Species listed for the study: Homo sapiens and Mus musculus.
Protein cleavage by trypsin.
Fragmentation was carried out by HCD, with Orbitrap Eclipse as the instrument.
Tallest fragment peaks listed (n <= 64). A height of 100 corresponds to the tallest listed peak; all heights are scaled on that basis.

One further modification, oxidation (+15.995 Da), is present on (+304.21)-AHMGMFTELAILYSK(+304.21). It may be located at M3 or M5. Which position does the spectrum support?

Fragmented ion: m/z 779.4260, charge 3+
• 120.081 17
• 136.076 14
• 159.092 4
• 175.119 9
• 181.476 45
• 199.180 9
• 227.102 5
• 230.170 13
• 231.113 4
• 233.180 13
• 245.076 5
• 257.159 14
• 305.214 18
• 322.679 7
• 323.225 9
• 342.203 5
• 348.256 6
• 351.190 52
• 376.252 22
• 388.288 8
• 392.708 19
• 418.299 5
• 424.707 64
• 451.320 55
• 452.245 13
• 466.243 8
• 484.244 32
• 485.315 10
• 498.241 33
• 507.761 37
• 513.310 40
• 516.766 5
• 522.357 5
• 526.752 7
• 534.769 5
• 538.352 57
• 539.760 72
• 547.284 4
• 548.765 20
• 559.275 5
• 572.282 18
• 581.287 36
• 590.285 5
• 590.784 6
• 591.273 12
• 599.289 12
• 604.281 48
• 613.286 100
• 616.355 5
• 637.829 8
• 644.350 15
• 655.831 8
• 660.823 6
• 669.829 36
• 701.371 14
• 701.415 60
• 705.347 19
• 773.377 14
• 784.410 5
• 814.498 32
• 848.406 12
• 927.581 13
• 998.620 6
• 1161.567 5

The residue carrying it is M5: (+304.21)-AHMGM(+15.99)FTELAILYSK(+304.21). What is seen for b4++ at 351.190, b3+ at 644.350 and b4+ at 701.371 fits M5 and does not fit M3.

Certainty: very strong
Ion assignments:
120.08 immonium F
136.08 immonium Y
257.16 b2++
305.21 tag ion
322.68 b3++
342.20 y3-H2O++
348.26 a1+
351.19 b4++
376.25 b1+
424.71 b5++
451.32 y1+
485.32 a2+
498.24 b6++
513.31 b2+
538.35 y2+
539.76 b7-H2O++
548.77 b7++
604.28 b8-H2O++
613.29 b8++
616.36 a3+
644.35 b3+
660.82 b9-H2O++
669.83 b9++
701.37 b4+
701.42 y3+
705.35 b10++
784.41 b5-CH4SO+
814.50 y4+
848.41 b5+
927.58 y5+
998.62 y6+
1161.57 b8-CH4SO+